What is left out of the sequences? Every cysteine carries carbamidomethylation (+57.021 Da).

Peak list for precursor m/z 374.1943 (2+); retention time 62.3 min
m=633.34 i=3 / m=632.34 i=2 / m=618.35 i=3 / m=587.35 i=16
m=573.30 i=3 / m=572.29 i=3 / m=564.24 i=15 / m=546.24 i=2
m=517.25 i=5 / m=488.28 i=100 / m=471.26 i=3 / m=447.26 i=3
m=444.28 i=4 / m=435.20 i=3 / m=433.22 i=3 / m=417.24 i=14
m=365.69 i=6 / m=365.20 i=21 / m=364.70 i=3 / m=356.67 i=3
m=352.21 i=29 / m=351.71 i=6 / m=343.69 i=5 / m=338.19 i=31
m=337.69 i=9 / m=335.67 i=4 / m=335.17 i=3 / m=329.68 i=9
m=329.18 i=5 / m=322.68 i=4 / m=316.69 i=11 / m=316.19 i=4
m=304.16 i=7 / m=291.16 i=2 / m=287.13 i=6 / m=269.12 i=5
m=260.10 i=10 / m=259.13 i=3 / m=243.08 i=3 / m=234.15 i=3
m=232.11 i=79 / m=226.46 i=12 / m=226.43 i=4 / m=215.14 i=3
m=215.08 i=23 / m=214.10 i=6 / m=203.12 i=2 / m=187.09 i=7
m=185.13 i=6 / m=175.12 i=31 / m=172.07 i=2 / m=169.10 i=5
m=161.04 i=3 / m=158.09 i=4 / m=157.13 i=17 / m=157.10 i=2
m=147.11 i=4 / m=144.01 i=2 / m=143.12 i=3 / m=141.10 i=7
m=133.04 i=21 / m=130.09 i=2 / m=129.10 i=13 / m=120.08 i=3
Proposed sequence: CVGGNLK
Probability: 70%
Peak identities:
* 147.11 = y1+
* 488.28 = y5+
* 587.35 = y6+
* 260.10 = b2+
* 129.10 = y1-H2O+
* 130.09 = y1-NH3+
* 471.26 = y5-NH3+
* 133.04 = a1+
* 232.11 = a2+

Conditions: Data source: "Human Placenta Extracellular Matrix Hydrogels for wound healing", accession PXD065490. Sample species: Homo sapiens. Experimental condition: material: decellularized placental extracellular matrix. Protease: trypsin. Spectrometer: Orbitrap Exploris 480.